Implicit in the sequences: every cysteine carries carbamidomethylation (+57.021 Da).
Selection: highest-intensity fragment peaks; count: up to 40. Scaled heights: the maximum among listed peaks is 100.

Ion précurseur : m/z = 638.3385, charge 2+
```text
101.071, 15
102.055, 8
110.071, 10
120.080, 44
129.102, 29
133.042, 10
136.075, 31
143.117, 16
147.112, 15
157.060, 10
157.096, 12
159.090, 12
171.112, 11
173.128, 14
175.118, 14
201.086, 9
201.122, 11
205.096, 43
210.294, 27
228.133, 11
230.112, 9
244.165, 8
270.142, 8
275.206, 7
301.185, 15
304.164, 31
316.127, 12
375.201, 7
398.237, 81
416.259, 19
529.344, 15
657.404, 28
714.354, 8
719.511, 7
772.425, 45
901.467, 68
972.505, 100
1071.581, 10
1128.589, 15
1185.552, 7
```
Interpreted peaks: y_1 at 175.118, y_3 at 416.259, y_4 at 529.344, y_5 at 657.404, y_6 at 772.425, y_7 at 901.467, y_8 at 972.505, y_9 at 1071.581, y_10 at 1128.589, b_2 at 205.096, b_3 at 304.164, b_4 at 375.201, int. GV-CO at 129.102, int. VA-CO at 143.117, int. GV at 157.096, int. VA at 171.112, int. AE at 201.086, int. GVA at 228.133, immonium Q at 101.071, immonium E at 102.055, immonium F at 120.080
Proposed sequence: FGVAEDQIQLR
Posterior probability: 99%
Monoisotopic mass: 1274.6619 Da; Precursor mass error: +0.4 ppm; Intensity explained: 64%; Cleavages seen: 9 of 10; Order not shown by the fragments: Q9-L10

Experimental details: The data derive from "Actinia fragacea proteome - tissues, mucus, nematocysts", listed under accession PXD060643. The sample derives from Actinia fragacea. Sample conditions: extract: SDT buffer protein extract, trypsin digest. Protease used: trypsin. The data come from Q Exactive HF.